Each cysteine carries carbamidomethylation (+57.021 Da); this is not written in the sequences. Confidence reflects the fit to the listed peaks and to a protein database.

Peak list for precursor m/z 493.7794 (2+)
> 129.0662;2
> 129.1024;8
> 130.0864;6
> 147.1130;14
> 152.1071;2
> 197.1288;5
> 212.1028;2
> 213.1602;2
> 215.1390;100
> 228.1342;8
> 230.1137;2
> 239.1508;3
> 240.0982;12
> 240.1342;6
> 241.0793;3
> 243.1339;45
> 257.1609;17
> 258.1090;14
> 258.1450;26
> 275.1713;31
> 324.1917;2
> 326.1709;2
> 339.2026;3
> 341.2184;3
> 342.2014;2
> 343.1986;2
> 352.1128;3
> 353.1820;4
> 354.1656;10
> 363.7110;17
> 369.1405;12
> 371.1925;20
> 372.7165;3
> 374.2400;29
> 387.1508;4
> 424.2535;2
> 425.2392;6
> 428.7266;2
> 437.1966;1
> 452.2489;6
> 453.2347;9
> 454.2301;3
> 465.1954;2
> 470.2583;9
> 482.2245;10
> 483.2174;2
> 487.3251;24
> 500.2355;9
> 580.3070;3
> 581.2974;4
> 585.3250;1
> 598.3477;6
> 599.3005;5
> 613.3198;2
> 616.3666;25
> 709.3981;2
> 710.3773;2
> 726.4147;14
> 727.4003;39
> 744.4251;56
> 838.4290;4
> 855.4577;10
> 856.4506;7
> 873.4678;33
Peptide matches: {"LEQELVQK": 0.99}
PTMs: none; Chemical formula: C43H75N11O15; Calculated mass: 985.5444 Da; Matched intensity: 87%; Bonds covered: 7 of 7; Measured neutral mass: 985.544 Da; Order taken from the database: none
Fragment matches: 129.10: y1-H2O, 130.09: y1-NH3, 147.11: y1, 213.16: LV internal, 215.14: a2, 228.13: VQ internal, 230.11: EQ-CO internal, 240.10: EQ-H2O internal, 243.13: b2, 257.16: y2-H2O, 258.11: EQ internal, 258.15: y2-NH3, 275.17: y2, 324.19: ELV-H2O internal, 341.22: LVQ internal, 342.20: ELV internal, 343.20: a3, 353.18: b3-H2O, 354.17: b3-NH3, 363.71: y6-H2O 2+, 369.14: EQE-H2O internal, 371.19: b3, 372.72: y6 2+, 374.24: y3, 387.15: EQE internal, 428.73: y7-NH3 2+, 470.26: QELV internal, 482.22: b4-H2O, 487.33: y4, 500.24: b4, 585.33: a5, 613.32: b5, 616.37: y5, 726.41: y6-H2O, 727.40: y6-NH3, 744.43: y6, 855.46: y7-H2O, 873.47: y7

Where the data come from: Conditions of this sample: run type: standard. Fragmentation mode: HCD. The peptides are synthetic standards.